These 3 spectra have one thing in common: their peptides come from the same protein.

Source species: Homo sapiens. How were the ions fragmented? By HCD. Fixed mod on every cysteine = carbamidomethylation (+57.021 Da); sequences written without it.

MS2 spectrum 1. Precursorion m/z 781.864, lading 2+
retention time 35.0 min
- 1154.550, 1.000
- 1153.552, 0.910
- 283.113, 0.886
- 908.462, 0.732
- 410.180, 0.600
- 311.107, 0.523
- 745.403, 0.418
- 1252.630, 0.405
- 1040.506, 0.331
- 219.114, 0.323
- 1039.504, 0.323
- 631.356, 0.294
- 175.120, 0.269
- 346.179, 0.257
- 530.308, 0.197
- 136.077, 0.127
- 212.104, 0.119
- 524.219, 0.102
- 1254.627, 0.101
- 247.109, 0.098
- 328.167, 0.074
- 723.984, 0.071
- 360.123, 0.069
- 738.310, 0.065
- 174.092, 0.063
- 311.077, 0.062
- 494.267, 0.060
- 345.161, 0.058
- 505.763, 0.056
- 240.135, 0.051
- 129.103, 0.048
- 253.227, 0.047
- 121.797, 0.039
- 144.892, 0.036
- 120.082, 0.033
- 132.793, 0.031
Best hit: M[Oxidation]YVNMYNTGNIAR
Match confidence: very strong
Other candidates: n/a
Peak assignments: 136.077 = imm. Y, 175.120 = y1+, 247.109 = b2-CH4SO+, 283.113 = a2+, 311.107 = b2+, 345.161 = internal VNM, 346.179 = b3-CH4SO+, 410.180 = b3+, 524.219 = b4+, 530.308 = y5+, 631.356 = y6+, 745.403 = y7+, 908.462 = y8+, 1039.504 = y9+, 1040.506 = y9+ isotope, 1153.552 = y10+, 1154.550 = y10+ isotope, 1252.630 = y11+

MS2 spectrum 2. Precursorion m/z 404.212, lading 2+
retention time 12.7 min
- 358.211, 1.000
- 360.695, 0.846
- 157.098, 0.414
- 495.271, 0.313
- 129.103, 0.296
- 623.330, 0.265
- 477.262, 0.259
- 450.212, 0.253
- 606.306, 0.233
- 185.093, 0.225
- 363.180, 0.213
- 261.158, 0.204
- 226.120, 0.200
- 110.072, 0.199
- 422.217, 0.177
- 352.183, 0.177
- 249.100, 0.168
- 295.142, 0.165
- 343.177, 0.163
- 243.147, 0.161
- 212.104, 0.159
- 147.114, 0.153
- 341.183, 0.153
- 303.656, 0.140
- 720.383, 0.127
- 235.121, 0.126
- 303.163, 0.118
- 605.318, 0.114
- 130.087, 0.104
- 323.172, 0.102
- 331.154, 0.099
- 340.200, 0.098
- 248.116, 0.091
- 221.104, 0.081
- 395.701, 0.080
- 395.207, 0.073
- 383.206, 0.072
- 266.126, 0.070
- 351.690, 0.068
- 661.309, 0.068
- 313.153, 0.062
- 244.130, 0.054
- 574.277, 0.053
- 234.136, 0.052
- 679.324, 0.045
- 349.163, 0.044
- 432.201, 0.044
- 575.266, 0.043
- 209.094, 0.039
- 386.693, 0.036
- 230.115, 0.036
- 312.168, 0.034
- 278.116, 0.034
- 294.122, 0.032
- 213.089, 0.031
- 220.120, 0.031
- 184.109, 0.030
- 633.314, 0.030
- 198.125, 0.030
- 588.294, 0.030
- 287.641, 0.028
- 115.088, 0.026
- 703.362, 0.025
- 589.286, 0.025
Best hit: SPQHPNK
Match confidence: very strong
Other candidates: n/a
Peak assignments: 110.072 = imm. H, 129.103 = y1-H2O+, 130.087 = y1-NH3+, 147.114 = y1+, 157.098 = a2+, 184.109 = internal PN-CO, 185.093 = b2+, 198.125 = internal PQ-CO, 212.104 = internal PN, 226.120 = internal PQ, 235.121 = internal HP, 243.147 = y2-H2O+, 244.130 = y2-NH3+, 261.158 = y2+, 266.126 = internal QH, 295.142 = b3-H2O+, 303.656 = y5-NH3++, 312.168 = y5++, 313.153 = b3+, 340.200 = y3-H2O+, 341.183 = y3-NH3+, 349.163 = internal HPN, 352.183 = y6-NH3++, 358.211 = y3+, 360.695 = y6++, 363.180 = internal PQH, 395.207 = parent-H2O++, 395.701 = parent-NH3++, 422.217 = a4+, 432.201 = b4-H2O+, 450.212 = b4+, 477.262 = y4-H2O+, 495.271 = y4+, 574.277 = internal PQHPN, 606.306 = y5-NH3+, 623.330 = y5+, 633.314 = a6+, 661.309 = b6+, 703.362 = y6-NH3+, 720.383 = y6+

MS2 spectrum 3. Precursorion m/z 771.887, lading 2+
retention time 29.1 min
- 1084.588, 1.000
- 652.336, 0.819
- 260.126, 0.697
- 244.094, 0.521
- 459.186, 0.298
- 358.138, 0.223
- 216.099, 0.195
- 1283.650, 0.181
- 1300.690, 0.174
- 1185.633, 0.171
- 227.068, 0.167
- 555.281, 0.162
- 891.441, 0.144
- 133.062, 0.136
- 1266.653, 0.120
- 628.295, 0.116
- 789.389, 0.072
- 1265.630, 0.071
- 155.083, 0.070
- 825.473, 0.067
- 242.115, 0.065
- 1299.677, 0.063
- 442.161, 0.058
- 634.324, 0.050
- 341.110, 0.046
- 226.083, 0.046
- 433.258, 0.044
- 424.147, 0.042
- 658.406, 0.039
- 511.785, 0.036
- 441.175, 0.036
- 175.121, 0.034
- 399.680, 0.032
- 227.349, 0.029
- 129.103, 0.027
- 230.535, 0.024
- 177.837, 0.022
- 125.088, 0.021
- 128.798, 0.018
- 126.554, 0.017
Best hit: DQNTPVVHPPPTPGS
Match confidence: very strong
Other candidates: n/a
Peak assignments: 155.083 = internal PG, 216.099 = a2+, 226.083 = b2-H2O+, 227.068 = b2-NH3+, 242.115 = y3-H2O+, 244.094 = b2+, 260.126 = y3+, 341.110 = b3-NH3+, 358.138 = b3+, 433.258 = internal PVVH, 441.175 = b4-H2O+, 442.161 = b4-NH3+, 459.186 = b4+, 555.281 = y6+, 634.324 = y7-H2O+, 652.336 = y7+, 789.389 = y8+, 891.441 = b8+, 1084.588 = y11+, 1185.633 = y12+, 1265.630 = b12-H2O+, 1283.650 = b12+, 1299.677 = y13+

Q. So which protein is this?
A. Olfactomedin-4 (OLFM4, Q6UX06).

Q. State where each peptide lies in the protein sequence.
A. DQNTPVVHPPPTPGS (231-245), SPQHPNK (279-285), MYVNMYNTGNIAR (338-350).

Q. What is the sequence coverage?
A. 35 of the 510 residues, or 7%.